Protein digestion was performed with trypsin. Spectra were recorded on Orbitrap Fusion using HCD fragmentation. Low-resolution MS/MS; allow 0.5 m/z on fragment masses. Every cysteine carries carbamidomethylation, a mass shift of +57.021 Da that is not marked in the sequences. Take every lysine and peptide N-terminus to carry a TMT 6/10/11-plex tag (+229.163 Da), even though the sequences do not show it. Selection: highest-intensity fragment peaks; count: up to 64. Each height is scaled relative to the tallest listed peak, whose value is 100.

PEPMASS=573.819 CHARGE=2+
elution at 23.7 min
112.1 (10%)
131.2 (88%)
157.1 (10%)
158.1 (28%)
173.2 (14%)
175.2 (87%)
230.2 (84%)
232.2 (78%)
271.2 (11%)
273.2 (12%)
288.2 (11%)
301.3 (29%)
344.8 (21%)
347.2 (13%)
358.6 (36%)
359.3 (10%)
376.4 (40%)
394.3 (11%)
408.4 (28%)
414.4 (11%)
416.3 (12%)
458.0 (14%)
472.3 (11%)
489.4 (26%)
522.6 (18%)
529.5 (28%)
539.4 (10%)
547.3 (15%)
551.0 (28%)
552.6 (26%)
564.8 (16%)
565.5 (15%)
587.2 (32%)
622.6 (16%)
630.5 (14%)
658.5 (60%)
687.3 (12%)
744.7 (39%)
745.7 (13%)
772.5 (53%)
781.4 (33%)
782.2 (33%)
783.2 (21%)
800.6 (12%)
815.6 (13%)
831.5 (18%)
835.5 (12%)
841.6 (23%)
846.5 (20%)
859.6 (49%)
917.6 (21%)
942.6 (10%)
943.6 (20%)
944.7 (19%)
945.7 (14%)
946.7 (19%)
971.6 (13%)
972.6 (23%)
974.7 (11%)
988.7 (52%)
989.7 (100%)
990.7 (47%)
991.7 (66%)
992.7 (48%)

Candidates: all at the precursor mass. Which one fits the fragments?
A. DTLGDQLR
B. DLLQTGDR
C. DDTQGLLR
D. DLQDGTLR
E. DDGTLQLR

The answer is DDGTLQLR, option E. b and y ions matched in the spectrum: 6 for A, 7 for B, 7 for C, 6 for D and 9 for E.

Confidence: near certain
Interpreted peaks:
175.2 → y1+
859.6 → b6+
158.1 → y1-NH3+
529.5 → y4+
489.4 → a3+
841.6 → b6-H2O+
972.6 → b7+
564.8 → precursor-H2O++
630.5 → y5+
416.3 → y3+
288.2 → y2+
271.2 → y2-NH3+
157.1 → y1-H2O+